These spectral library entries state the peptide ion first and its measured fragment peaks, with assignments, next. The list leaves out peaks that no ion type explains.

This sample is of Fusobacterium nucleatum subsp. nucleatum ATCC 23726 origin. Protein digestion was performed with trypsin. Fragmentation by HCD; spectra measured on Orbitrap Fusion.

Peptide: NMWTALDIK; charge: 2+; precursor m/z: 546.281
104.05(263) [imm(M)],
129.10(373) [y1-H2O+],
130.09(195) [y1-NH3+],
147.11(529) [y1+],
159.09(832) [imm(W)],
218.10(1000) [a2+],
229.06(209) [b2-NH3+],
246.09(278) [b2+],
260.20(935) [y2+],
300.16(303) [int(ALD)],
341.16(257) [int(WTA-H2O)],
359.17(122) [int(WTA)],
375.22(372) [y3+],
401.20(523) [int(TALD)],
432.17(166) [b3+],
488.31(255) [y4+],
559.35(392) [y5+],
660.39(771) [y6+],
846.47(548) [y7+]
Est. probability: 99%

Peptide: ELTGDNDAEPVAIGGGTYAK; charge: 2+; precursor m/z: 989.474
169.13(53) [int(PV-CO)],
197.13(128) [int(PV)],
215.14(288) [a2+],
218.15(109) [y2+],
225.12(77) [b2-H2O+],
230.08(77) [int(DN)],
243.13(113) [b2+],
268.17(166) [int(PVA)],
274.10(152) [int(TGD)],
298.14(103) [int(AEP)],
326.17(127) [b3-H2O+],
381.21(119) [y3+],
381.25(56) [int(PVAI)],
388.15(65) [int(TGDN)],
402.13(91) [int(GDND)],
482.26(63) [y4+],
498.22(48) [b5-H2O+],
539.28(110) [y5+],
596.31(175) [y6+],
653.33(775) [y7+],
727.29(81) [b7-H2O+],
766.41(297) [y8+],
798.33(48) [b8-H2O+],
837.45(387) [y9+],
936.52(56) [y10+],
1015.56(76) [y11-H2O+],
1033.57(1000) [y11+],
1144.60(74) [y12-H2O+],
1162.62(119) [y12+],
1233.66(124) [y13+]
Est. probability: 99%